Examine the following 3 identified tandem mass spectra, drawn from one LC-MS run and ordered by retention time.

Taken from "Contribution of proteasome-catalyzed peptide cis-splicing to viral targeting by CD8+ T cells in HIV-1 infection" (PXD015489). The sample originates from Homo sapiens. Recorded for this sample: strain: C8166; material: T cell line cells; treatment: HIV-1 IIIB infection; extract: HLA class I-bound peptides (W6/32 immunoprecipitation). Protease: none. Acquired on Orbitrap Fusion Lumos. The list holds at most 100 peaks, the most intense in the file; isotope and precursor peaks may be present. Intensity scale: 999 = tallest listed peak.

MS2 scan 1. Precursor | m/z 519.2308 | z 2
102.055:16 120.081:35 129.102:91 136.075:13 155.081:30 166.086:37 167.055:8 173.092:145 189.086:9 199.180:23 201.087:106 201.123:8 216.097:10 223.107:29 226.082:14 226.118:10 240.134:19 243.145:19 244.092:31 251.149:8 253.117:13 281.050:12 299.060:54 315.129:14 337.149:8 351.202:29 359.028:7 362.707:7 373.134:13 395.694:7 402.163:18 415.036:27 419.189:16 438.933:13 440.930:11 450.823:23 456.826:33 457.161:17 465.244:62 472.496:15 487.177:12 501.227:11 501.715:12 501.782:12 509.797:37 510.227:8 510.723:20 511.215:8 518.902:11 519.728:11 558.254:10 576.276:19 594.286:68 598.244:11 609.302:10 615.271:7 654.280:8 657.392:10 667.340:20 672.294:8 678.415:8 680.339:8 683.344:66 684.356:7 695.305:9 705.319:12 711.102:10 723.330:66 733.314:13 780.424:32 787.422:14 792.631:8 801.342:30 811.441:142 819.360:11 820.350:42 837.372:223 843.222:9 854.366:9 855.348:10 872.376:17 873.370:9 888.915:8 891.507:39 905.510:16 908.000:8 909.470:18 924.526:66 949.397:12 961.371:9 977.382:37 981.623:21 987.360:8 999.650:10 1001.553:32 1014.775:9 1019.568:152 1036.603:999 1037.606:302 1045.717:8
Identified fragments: 102.055 [imm E]; 120.081 [imm F]; 166.086 [y1]; 173.092 [a2]; 201.087 [b2]; 223.107 [y2]; 315.129 [b3]; 351.202 [y3]; 373.134 [internal ENE]; 419.189 [y7^2]; 465.244 [y4]; 487.177 [internal NEEN]; 501.227 [internal EENK]; 510.227 [p-H2O^2]; 576.276 [y5-H2O]; 594.286 [y5]; 705.319 [y6-H2O]; 723.330 [y6]; 819.360 [y7-H2O]; 820.350 [y7-NH3]; 837.372 [y7]; 854.366 [b8-H2O]; 855.348 [b8-NH3]; 872.376 [b8]; 949.397 [y8-NH3]
Best match: AENEENKGF - 0.99
Monoisotopic mass: 1036.4462 Da | Neutral mass: 1036.447 Da
Probable co-eluting peptide: KEIGTKQSF (2+), giving 253.117 [y2]; 657.392 [b6]; 667.340 [y6]; 780.424 [y7]; 909.470 [y8]

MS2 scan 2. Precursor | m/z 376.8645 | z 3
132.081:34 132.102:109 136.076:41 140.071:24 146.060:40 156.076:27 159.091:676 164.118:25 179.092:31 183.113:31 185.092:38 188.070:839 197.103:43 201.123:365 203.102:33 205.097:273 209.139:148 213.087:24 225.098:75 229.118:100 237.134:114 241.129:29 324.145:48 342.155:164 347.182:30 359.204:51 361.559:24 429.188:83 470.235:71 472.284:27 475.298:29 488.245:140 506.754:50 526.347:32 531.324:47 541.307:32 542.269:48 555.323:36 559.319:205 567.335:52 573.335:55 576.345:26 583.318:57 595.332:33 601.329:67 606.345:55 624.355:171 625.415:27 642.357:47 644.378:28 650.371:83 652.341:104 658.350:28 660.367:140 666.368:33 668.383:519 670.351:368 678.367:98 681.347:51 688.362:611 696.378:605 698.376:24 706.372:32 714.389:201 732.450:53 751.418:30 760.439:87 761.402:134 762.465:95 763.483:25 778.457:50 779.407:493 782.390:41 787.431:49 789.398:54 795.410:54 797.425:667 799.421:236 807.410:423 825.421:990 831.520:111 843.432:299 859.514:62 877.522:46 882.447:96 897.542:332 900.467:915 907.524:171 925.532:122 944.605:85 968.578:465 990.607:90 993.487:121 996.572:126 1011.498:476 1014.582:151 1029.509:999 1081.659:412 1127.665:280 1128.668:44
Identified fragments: 159.091 [imm W]; 201.123 [a2]; 205.097 [y1]; 229.118 [b2]; 324.145 [y2-H2O]; 342.155 [y2]; 359.204 [internal TTR]; 429.188 [y3]; 472.284 [internal TTRI]; 488.245 [internal ETTR]; 542.269 [y4]; 681.347 [y5-NH3]; 698.376 [y5]; 782.390 [y6-NH3]; 787.431 [b7]; 799.421 [y6]; 900.467 [y7]; 1011.498 [y8-H2O]; 1029.509 [y8]
Best match: VETTRISHW - 0.99
Monoisotopic mass: 1127.5724 Da | Neutral mass: 1127.572 Da

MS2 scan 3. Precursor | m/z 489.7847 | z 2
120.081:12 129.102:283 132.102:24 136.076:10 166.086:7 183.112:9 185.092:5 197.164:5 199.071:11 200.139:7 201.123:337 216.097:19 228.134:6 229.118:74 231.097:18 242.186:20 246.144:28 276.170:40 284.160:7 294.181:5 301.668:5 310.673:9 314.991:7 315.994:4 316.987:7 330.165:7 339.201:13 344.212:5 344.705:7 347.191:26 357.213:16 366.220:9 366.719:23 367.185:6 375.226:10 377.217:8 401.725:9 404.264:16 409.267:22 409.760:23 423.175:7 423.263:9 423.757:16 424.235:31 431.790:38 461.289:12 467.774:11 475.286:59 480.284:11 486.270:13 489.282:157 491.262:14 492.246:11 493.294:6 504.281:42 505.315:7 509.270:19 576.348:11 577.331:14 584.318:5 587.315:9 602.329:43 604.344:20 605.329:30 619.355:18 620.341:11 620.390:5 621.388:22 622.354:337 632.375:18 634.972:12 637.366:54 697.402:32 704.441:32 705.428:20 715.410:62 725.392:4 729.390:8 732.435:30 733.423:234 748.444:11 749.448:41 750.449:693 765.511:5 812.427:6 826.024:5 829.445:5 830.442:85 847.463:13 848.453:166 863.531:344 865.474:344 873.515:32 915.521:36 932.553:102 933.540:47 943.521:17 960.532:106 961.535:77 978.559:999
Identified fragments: 120.081 [imm F]; 132.102 [y1]; 201.123 [a2]; 216.097 [internal TN]; 228.134 [y2-H2O]; 229.118 [b2]; 242.186 [internal LK]; 246.144 [y2]; 276.170 [internal KF]; 330.165 [y3-NH3]; 339.201 [b3-H2O]; 347.191 [y3]; 357.213 [b3]; 366.719 [y6-H2O^2]; 377.217 [internal FKT]; 404.264 [internal KFK]; 423.263 [y7-H2O^2]; 423.757 [y7-NH3^2]; 424.235 [b7^2]; 475.286 [y4]; 486.270 [b4-H2O]; 491.262 [internal FKTN]; 504.281 [b4]; 505.315 [internal KFKT]; 604.344 [y5-H2O]; 605.329 [y5-NH3]; 622.354 [y5]; 632.375 [b5]; 705.428 [a6]; 715.410 [b6-H2O]; 732.435 [y6-H2O]; 733.423 [b6]; 750.449 [y6]; 830.442 [b7-NH3]; 847.463 [b7]; 863.531 [y7]; 978.559 [p]
Best match: DLKFKTNI - 0.99
Monoisotopic mass: 977.5546 Da | Neutral mass: 977.555 Da